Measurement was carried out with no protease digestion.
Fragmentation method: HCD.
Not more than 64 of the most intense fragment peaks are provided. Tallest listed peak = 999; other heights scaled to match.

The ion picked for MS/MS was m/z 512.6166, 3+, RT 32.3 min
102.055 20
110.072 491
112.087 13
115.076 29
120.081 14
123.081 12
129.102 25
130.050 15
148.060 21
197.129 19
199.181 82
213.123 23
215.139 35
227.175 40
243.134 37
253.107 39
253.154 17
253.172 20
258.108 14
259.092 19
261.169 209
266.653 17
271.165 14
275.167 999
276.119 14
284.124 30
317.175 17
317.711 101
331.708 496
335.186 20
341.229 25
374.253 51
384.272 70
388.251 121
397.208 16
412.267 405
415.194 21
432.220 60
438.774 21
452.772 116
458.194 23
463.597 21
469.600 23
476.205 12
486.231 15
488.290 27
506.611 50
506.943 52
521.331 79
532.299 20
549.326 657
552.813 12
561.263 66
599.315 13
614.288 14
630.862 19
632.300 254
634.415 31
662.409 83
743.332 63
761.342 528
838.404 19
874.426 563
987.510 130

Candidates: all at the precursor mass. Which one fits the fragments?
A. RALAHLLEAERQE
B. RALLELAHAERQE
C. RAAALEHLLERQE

The answer is RALAHLLEAERQE, option A. Looking at matched b and y ions, we get 19 for A, 10 for B and 7 for C.

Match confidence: 99%
Annotated peaks: 148.060 y1 +E | 276.119 y2 +Q | 432.220 y3 +R | 561.263 y4 +E | 632.300 y5 +A | 761.342 y6 +E | 874.426 y7 +L | 987.510 y8 +L | 341.229 b3 +RAL | 412.267 b4 +A | 549.326 b5 +H | 275.167 b5++ | 662.409 b6 +L | 331.708 b6++ | 388.251 b7++ +L | 452.772 b8++ +E | 488.290 b9++ +A | 552.813 b10++ +E | 630.862 b11++ +R | 130.050 y1-H2O | 258.108 y2-H2O | 259.092 y2-NH3 | 415.194 y3-NH3 | 614.288 y5-H2O | 743.332 y6-H2O | 532.299 b5-NH3 | 266.653 b5-NH3++ | 384.272 a4 | 521.331 a5 | 634.415 a6 | 506.611 prec-H2O+++ | 506.943 prec-NH3+++ | 199.181 LL-CO internal | 215.139 LE-CO internal | 227.175 LL internal | 243.134 LE internal | 486.231 EAER internal | 102.055 E immonium | 110.072 H immonium | 112.087 R-NH3 immonium